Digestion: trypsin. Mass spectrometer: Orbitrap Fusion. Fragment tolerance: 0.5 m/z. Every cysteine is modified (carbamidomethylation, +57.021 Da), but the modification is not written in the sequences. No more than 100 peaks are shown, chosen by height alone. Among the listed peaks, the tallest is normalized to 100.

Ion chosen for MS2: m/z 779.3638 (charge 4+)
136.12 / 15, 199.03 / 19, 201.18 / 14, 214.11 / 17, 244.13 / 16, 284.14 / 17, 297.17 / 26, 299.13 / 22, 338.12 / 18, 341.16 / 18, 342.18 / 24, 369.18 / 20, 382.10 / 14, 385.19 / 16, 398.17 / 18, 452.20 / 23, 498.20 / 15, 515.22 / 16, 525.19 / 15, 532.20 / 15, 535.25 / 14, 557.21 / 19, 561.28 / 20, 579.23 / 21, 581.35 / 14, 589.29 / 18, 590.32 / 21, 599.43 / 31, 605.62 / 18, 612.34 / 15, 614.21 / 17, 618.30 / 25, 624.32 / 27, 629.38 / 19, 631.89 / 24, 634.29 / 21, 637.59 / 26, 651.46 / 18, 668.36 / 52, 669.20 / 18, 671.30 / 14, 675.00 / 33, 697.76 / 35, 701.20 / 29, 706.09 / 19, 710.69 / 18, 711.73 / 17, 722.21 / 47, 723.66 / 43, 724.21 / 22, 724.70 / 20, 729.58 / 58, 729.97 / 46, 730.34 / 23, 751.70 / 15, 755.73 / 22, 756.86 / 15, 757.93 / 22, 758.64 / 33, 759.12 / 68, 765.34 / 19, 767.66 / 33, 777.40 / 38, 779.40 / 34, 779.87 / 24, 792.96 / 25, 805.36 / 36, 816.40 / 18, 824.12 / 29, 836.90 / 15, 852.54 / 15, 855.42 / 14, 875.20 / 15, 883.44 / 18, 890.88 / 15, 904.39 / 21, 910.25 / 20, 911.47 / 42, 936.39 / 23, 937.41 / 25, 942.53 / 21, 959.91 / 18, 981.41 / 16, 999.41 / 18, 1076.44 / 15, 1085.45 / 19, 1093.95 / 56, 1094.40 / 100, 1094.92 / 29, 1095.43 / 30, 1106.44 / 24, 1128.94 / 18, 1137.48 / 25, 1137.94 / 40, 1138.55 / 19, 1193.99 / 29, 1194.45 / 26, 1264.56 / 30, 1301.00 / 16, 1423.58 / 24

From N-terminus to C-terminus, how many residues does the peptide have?
30 residues.

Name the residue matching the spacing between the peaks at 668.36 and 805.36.
Observed difference: 137.00. Matching residue: histidine (H). Residue mass: 137.06.

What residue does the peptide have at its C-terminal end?
That is arginine (R).

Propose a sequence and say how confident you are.
DTIGQGGVLSPGDVQHMSAGTGIMHSEYNR, probability 99%

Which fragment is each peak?
452.20 y3
581.35 y4
668.36 y5
805.36 y6
936.39 y7
1106.44 y9
1264.56 y11
959.91 y17²⁺
697.76 y19³⁺
1094.40 y20²⁺
729.97 y20³⁺
1137.94 y21²⁺
759.12 y21³⁺
1193.99 y22²⁺
1301.00 y25²⁺
515.22 b5
629.38 b7
599.43 b13²⁺
199.03 b2-H2O
369.18 b4-H2O
498.20 b5-NH3
612.34 b7-NH3
911.47 b10-NH3
910.25 y16²⁺ or y26³⁺
136.12 imm(Y)
669.20 y5+i

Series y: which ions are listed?
y3, y4, y5, y6, y7, y9, y11, y17, y19, y20, y21, y22 and y25.

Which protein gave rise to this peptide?
Pirin-like (Tery_0103, Q11A70), residues 85 to 114.

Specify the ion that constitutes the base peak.
The ion observed at m/z 1094.40 is y20²⁺. It represents the last 20 residues (PGDVQHMSAGTGIMHSEYNR), charge 2+.